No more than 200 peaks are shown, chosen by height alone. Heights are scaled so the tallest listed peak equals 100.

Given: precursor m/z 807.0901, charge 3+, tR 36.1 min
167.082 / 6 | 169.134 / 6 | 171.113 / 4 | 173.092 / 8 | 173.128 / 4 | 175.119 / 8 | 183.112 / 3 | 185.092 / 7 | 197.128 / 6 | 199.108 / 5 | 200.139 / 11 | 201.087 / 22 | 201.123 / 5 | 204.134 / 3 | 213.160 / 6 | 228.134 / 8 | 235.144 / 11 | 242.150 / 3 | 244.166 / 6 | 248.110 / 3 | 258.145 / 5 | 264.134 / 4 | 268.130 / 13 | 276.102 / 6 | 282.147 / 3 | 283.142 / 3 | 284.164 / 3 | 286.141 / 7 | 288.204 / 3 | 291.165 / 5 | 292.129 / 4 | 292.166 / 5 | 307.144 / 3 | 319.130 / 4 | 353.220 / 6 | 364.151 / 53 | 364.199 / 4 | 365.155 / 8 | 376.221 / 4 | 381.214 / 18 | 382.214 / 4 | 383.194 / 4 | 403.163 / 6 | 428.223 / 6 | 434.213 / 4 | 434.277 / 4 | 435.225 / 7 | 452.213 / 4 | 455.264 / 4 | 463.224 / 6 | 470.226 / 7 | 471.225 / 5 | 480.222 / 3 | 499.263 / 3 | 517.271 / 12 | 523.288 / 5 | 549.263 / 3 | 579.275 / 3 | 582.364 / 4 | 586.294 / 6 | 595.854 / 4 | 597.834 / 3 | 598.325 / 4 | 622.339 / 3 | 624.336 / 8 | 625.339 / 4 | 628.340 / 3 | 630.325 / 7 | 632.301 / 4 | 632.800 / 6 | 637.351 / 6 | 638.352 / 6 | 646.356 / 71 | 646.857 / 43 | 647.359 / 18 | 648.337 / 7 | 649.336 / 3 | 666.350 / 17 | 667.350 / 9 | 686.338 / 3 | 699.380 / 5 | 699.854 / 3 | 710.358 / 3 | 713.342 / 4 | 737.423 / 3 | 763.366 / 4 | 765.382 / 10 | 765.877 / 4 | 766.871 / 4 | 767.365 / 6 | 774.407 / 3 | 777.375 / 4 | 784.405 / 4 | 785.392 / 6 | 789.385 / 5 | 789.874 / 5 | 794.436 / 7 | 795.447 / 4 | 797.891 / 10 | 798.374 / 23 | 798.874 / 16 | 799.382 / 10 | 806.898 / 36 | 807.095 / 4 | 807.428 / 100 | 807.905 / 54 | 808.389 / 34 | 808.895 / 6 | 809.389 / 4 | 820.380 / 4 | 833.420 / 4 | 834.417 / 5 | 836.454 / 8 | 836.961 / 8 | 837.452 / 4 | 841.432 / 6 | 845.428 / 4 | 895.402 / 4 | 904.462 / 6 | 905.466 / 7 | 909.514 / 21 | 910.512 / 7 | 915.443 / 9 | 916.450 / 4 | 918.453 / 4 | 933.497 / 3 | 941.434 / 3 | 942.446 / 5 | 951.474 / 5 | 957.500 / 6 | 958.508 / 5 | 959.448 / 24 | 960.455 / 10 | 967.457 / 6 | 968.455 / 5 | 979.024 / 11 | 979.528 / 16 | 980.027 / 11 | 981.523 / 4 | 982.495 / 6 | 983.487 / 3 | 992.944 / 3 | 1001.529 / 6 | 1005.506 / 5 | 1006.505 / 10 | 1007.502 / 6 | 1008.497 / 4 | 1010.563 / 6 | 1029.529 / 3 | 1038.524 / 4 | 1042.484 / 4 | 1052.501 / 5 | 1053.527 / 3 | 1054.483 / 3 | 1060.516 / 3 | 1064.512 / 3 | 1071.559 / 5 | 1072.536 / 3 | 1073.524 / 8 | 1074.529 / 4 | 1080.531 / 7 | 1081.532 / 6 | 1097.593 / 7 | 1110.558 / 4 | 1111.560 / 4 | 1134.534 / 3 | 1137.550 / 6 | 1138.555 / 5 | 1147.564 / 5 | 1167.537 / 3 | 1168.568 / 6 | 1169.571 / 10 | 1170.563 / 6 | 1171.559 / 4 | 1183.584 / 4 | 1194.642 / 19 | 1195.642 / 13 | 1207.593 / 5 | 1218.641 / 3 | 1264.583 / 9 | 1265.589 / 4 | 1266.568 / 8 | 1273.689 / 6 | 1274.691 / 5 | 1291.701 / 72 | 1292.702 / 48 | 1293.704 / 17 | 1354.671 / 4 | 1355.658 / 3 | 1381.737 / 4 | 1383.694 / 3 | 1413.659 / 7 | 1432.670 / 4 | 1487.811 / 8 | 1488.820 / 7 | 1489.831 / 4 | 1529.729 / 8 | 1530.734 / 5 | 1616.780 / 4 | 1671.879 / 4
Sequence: AEYVPSTPSPVPPSTPLLSAH(cam)SK
Reliability: toss-up, 50%
Next best: AEYVPSTPSPVPPSTPLLSAHSK(cam) (long shot, 10%); none of these (toss-up, 40%)
Too few site-determining ions to place the modification firmly.
Neutral mass: 2418.248 Da
Peak annotations (top candidate): a2 173.09; b2 201.09; internal-PSP-H2O 264.13; internal-PST-H2O 268.13; internal-PSP 282.15; internal-PST 286.14; b3 364.15; b3+i 365.16; internal-PSPV 381.21; internal-PSPV+i 382.21; internal-PSTP 383.19; y3 428.22; a4 435.23; y8²⁺ 455.26; b4 463.22; internal-PSTPS 470.23; internal-PSTPS+i 471.23; y4 499.26; y5 586.29; y11²⁺ 597.83; y12-H2O²⁺ 637.35; y12²⁺ 646.36; y12²⁺+i 646.86; y12²⁺+2i 647.36; y6 699.38; y16²⁺ 836.45; y16²⁺+i 836.96; y8 909.51; y8+i 910.51; y19²⁺ 979.02; y19²⁺+i 979.53; y19²⁺+2i 980.03; y9 1010.56; y10 1097.59; b11-H2O 1110.56; b11-H2O+i 1111.56; y11 1194.64; y11+i 1195.64; b12-H2O 1207.59; y12-H2O 1273.69; y12-H2O+i 1274.69; y12 1291.70; y12+i 1292.70; y12+2i 1293.70; y14 1487.81; y14+i 1488.82; y14+2i 1489.83

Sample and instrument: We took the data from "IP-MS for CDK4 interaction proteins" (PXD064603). The material is from Homo sapiens. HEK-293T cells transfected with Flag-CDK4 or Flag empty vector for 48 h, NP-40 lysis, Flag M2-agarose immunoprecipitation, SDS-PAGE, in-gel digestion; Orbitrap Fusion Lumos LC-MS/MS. Recorded for this sample: strain: HEK-293T; material: cells; genotype: Flag-CDK4 overexpression; treatment: anti-Flag immunoprecipitation; time: 48 h after transfection; extract: Flag M2-agarose pull-down, SDS-PAGE. Proteolysis was carried out with trypsin. Instrument used: Orbitrap Fusion Lumos. Fragmentation used: HCD.